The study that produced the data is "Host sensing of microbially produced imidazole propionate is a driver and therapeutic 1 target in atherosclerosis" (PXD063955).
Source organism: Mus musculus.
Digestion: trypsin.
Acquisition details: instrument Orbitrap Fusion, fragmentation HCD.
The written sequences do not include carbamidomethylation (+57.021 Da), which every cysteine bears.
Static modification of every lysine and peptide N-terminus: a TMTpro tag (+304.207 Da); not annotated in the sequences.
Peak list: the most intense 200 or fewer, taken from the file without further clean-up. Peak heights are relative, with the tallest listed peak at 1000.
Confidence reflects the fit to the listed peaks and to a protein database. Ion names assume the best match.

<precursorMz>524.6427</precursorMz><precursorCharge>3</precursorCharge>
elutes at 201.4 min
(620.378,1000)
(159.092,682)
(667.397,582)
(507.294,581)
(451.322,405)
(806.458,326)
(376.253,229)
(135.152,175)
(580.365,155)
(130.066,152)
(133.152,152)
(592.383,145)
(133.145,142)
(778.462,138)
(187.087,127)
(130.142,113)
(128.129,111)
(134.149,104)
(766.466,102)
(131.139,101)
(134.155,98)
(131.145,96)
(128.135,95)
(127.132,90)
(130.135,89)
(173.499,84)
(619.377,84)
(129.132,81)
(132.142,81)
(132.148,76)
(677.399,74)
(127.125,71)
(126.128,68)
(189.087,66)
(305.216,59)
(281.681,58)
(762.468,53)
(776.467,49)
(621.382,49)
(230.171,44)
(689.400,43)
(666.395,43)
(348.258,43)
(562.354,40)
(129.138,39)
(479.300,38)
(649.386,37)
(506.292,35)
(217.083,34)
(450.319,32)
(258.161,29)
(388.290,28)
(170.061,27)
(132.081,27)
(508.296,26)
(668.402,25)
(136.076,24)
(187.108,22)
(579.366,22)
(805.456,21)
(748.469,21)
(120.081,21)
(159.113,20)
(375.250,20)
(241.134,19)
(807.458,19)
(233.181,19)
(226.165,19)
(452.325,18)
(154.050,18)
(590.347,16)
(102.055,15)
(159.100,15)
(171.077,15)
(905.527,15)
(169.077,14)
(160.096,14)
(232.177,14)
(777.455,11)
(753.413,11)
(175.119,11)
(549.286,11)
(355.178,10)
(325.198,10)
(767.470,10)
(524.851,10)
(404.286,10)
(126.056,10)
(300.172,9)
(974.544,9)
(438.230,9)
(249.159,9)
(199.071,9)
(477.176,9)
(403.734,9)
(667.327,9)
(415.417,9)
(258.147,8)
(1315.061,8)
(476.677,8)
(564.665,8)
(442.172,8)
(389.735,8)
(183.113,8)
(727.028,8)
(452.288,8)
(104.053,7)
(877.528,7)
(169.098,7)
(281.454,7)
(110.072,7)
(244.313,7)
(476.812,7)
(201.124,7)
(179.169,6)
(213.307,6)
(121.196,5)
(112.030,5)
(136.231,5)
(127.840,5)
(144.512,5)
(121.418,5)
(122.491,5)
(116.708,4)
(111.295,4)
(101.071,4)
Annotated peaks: 451.322 is y1 +K | 226.165 is y1 2+ | 580.365 is y2 +E | 667.397 is y3 +S | 766.466 is y4 +V | 376.253 is b1 +A | 507.294 is b2 +M | 620.378 is b3 +L | 806.458 is b4 +W | 905.527 is b5 +V | 562.354 is y2-H2O | 281.681 is y2-H2O 2+ | 649.386 is y3-H2O | 325.198 is y3-H2O 2+ | 974.544 is b6-H2O | 348.258 is a1 | 479.300 is a2 | 592.383 is a3 | 778.462 is a4 | 877.528 is a5 | 159.113 is internal-VS-CO | 169.098 is internal-VS-H2O | 187.108 is internal-VS | 189.087 is internal-SE-CO | 199.071 is internal-SE-H2O | 217.083 is internal-SE | 300.172 is internal-LW | 102.055 is Imm-E | 104.053 is Imm-M | 159.092 is Imm-W | 305.216 is tag ion | 126.128 is tag reporter | 127.125 is tag reporter | 127.132 is tag reporter | 128.129 is tag reporter | 128.135 is tag reporter | 129.132 is tag reporter | 129.138 is tag reporter | 130.135 is tag reporter | 130.142 is tag reporter | 131.139 is tag reporter | 131.145 is tag reporter | 132.142 is tag reporter | 132.148 is tag reporter | 133.145 is tag reporter | 133.152 is tag reporter | 134.149 is tag reporter | 134.155 is tag reporter | 135.152 is tag reporter | 160.096 is Imm-W iso1 | 452.325 is y1 iso1 | 508.296 is b2 iso1 | 621.382 is b3 iso1 | 668.402 is y3 iso1 | 767.470 is y4 iso1 | 807.458 is b4 iso1
Call: AMLWVSEK
Reliability: confident
Other candidates: n/a
Mods: only the fixed ones; Elemental formula: C60[13C]14H120N12[15N]4O18S; Monoisotopic mass: 1570.9038 Da; Precursor error: +1.6 ppm; Cleavages seen: 7 of 7; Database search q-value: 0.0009; Protein's organism: Mus musculus; Observed mass: 1570.906 Da; Order not shown by the fragments: none